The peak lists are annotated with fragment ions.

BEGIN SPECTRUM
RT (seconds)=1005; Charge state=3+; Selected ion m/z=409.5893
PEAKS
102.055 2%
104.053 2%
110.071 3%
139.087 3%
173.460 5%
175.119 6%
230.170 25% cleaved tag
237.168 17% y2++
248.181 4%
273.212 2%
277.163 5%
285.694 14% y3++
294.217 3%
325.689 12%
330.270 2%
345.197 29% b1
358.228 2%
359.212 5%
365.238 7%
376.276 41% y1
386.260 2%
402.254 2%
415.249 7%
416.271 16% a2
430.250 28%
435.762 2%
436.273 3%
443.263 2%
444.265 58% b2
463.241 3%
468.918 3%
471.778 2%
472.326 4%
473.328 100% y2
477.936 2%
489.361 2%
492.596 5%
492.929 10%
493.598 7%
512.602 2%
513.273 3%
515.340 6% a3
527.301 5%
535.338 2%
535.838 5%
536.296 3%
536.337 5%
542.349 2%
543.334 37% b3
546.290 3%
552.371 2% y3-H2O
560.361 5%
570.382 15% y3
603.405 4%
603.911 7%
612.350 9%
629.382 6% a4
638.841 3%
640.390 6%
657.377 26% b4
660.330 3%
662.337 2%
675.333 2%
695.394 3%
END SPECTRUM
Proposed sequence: [+229.1629]-DVVNPPK[+229.1629]
Probability: 0.99
Mods: a TMT 6/10/11-plex tag on the N-terminus and a TMT 6/10/11-plex tag on K7 | Mass error: +2.0 ppm | Intensity explained: 64% | From protein: EF-hand domain-containing family member B (EFHB, Q8N7U6) | Precursor neutral mass: 1225.746 Da | Stretches of unproven order: none

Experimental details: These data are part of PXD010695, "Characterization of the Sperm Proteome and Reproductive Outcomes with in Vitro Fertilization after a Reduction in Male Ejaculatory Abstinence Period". The biological source of the sample is Homo sapiens. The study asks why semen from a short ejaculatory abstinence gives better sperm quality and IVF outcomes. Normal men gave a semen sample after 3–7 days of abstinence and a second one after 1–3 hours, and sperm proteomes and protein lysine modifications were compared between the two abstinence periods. Sample details: material: sperm from semen; clinical group: normal. Proteolysis was carried out with trypsin. The fragmentation method was HCD, and the measurements were made on Orbitrap Fusion.